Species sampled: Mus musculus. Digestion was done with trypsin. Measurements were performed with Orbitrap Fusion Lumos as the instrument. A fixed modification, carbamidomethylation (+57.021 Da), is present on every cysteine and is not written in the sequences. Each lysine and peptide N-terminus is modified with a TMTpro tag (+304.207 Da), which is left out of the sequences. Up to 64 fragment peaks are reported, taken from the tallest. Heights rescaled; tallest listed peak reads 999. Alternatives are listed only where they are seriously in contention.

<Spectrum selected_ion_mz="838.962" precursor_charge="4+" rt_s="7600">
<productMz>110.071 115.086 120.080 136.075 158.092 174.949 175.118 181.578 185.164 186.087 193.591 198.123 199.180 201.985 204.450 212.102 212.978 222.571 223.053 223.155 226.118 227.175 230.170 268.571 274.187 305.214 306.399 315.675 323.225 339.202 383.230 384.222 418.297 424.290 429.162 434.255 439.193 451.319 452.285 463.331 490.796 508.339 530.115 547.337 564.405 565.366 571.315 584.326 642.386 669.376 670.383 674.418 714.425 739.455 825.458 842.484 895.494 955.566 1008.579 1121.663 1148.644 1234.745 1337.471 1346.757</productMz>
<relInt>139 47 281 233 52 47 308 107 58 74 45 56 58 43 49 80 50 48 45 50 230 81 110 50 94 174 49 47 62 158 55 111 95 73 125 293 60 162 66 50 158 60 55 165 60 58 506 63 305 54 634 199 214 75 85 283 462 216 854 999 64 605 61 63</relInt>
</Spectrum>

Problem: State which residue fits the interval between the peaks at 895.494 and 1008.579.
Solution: The gap is 113.085, which matches leucine or isoleucine (L/I), residue mass 113.084.

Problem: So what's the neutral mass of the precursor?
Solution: That works out to 3351.819 Da: (m/z − 1.00728) × 4.

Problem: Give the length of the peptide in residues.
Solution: 28 residues long.

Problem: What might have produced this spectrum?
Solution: {"EHVPQLLLLLM(+15.99)AGPSEDAYLQAANALVR": 0.99}

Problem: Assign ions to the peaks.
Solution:
* 110.071 = immonium H
* 136.075 = immonium Y
* 158.092 = y1-17
* 175.118 = y1
* 186.087 = internal AN
* 198.123 = internal PQ-28
* 199.180 = internal LL-28
* 226.118 = internal PQ
* 227.175 = internal LL
* 274.187 = y2
* 305.214 = intact tag
* 339.202 = internal PQL
* 384.222 = b4^2
* 429.162 = internal PSED
* 434.255 = b1
* 452.285 = internal PQLL
* 565.366 = internal PQLLL
* 571.315 = b2
* 642.386 = a3
* 670.383 = b3
* 674.418 = b9^2
* 714.425 = y7
* 825.458 = y8-17
* 842.484 = y8
* 895.494 = b5
* 955.566 = y9
* 1008.579 = b6
* 1121.663 = b7
* 1234.745 = b8

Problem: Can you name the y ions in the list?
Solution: y1, y2, y7, y8 and y9.

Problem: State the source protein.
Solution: Collagen alpha-3(VI) chain (Col6a3, E9PWQ3), residues 740 to 767.